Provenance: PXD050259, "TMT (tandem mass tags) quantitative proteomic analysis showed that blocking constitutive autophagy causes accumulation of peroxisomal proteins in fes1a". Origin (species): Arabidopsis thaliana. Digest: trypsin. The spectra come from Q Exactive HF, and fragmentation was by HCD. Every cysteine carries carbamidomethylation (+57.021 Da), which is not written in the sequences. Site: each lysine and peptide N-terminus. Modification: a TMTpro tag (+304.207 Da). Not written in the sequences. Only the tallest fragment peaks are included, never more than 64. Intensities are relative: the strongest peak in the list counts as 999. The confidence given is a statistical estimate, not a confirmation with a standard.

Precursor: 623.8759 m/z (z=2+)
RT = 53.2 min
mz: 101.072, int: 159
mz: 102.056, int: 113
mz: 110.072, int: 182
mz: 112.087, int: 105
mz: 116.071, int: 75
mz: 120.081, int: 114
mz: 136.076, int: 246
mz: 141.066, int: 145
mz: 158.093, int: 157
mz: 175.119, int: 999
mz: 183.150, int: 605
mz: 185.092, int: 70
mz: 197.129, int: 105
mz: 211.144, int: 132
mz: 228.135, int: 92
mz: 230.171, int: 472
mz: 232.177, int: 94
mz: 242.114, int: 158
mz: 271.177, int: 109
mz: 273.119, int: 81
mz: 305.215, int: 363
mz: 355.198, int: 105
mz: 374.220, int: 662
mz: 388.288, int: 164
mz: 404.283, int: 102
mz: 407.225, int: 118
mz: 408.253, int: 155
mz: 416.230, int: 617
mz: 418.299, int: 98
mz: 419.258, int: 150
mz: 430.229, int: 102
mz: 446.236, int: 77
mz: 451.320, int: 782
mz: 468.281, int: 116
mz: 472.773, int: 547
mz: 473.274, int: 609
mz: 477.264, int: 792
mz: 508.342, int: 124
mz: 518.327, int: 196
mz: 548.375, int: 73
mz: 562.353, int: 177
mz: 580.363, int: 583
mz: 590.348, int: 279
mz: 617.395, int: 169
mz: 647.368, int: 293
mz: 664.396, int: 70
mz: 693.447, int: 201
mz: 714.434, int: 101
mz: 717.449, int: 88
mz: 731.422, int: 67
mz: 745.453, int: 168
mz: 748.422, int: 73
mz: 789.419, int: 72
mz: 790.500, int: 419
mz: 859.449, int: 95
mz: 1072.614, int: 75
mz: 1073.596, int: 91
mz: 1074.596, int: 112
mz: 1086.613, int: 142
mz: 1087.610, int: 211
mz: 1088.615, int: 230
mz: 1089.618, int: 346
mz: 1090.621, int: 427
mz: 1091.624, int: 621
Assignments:
* 175.119 = y(1)
* 305.215 = whole tag
* 518.327 = b(2)
* 617.395 = b(3)
* 745.453 = b(4)
* 101.072 = Q immonium
* 158.093 = y(1)-NH3
* 419.258 = b(1)
* 112.087 = R-NH3 immonium
* 273.119 = y(2)-NH3
Peptide call: NVVQVLDR
Certainty: 90%
Formula: C48[13C]7H96N14[15N]2O16 | Calculated mass: 1245.7366 Da | Mass error: +0.5 ppm | Explained intensity: 17% | Neutral mass: 1245.737 Da | Order not shown by the fragments: V5-D7